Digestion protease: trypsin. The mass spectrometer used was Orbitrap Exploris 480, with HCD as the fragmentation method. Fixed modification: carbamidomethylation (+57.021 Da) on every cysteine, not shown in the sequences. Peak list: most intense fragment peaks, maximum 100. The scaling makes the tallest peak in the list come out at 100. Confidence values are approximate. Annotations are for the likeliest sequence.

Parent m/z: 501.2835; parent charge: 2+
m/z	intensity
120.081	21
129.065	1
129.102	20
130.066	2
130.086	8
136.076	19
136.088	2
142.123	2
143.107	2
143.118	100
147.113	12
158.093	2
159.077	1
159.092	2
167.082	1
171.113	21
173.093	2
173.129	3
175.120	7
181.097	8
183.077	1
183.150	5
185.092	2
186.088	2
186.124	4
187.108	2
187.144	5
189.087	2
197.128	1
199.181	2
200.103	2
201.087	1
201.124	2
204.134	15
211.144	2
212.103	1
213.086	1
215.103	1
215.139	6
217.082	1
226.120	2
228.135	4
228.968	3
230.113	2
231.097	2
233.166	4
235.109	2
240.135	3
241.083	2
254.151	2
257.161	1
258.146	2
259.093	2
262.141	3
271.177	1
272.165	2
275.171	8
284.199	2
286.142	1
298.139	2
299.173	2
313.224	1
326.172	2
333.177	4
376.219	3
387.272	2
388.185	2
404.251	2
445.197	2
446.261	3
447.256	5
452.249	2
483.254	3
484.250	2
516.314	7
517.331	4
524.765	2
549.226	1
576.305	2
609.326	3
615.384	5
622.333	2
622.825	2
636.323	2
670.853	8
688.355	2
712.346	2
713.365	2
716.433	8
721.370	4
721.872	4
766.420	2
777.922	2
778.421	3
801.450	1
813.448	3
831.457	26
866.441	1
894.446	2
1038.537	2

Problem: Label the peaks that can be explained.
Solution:
ion	m/z
y1	175.120
y3	387.272
y4	516.314
y5	615.384
y6	716.433
y7	831.457
b2	171.113
b3	286.142
y1-NH3	158.093
y2-NH3	257.161
y7-H2O	813.448
a2	143.118
a3	258.146
DTVE internal	445.197

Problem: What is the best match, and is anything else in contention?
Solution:
1. AVDTVEIVR (high)

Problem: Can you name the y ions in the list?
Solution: y1, y3, y4, y5, y6 and y7.

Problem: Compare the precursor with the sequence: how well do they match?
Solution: The error is -2.9 ppm relative to the theoretical m/z of 501.2849.